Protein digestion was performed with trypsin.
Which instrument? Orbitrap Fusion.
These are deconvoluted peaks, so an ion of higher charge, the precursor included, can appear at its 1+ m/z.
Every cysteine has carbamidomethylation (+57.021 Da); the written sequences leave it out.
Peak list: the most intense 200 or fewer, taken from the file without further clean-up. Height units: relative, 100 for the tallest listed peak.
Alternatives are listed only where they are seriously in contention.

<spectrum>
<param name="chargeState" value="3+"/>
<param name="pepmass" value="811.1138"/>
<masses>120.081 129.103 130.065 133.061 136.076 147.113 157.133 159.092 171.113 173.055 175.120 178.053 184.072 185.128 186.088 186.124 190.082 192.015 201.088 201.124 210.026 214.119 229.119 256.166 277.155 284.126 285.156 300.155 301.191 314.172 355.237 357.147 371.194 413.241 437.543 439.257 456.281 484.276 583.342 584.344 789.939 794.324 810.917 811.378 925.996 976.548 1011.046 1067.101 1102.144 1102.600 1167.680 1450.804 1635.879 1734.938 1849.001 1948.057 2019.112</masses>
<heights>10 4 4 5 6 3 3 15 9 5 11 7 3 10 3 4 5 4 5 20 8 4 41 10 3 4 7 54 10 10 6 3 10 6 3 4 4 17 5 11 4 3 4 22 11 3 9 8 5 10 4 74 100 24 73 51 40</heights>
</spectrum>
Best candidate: VEALAVNVGQPGEPVTLSIRPER
Est. probability: 99%
PTMs: none
Chemical formula: C106H179N31O34
Precursor mass error: -1.4 ppm
Cleavages seen: 11 of 22
Annotated peaks: 1635.879 y15, 1450.804 y13, 1849.001 y17, 300.155 b3, 1948.057 y18, 229.119 b2, 2019.112 y19, 1734.938 y16, 201.124 a2, 484.276 b5, 175.120 y1, 584.344 y10^2, 314.172 internal EAL, 185.128 internal AL, 256.166 internal ALA, 171.113 internal AV, 285.156 internal AVN, 413.241 b4, 201.088 internal EA, 583.342 b6, 186.124 internal VN-CO, 789.939 y14^2, 1167.680 y10, 214.119 internal VN, 456.281 a5, 284.126 internal PGE, 157.133 internal AL-CO, 186.088 internal GQ